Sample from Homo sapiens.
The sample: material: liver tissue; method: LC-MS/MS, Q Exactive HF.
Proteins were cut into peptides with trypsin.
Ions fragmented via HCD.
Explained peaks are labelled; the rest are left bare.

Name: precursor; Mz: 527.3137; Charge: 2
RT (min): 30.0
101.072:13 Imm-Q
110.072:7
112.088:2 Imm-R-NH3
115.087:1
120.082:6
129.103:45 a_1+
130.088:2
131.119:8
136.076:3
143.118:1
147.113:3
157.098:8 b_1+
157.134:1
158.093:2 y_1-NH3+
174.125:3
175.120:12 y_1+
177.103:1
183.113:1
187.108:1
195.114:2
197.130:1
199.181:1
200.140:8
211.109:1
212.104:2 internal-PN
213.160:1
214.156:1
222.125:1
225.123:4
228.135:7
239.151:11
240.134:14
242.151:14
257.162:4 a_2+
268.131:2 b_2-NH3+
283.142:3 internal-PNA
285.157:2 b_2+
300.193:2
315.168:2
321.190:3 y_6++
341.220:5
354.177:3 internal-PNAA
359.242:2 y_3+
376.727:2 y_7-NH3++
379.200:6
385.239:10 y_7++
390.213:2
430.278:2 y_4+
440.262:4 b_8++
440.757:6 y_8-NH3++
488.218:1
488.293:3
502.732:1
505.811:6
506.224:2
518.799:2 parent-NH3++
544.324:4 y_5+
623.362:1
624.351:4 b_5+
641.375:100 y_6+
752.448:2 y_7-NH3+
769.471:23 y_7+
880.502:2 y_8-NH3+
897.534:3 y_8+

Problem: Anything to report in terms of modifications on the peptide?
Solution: Yes. Modification(s): carbamylation on the N-terminus.

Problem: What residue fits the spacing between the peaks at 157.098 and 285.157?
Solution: The interval measures 128.059 and matches glutamine (Q), residue mass 128.059.

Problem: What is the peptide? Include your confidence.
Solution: (carb)-LQKPNAAIR, probability 99%

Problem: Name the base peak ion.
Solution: m/z 641.375 is labelled y_6+, which refers to the last 6 residues (PNAAIR), charge 1+.

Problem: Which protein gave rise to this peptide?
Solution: Putative protein FAM10A4 (ST13P4, Q8IZP2), residues 157 to 165 (shared; other genes: 1).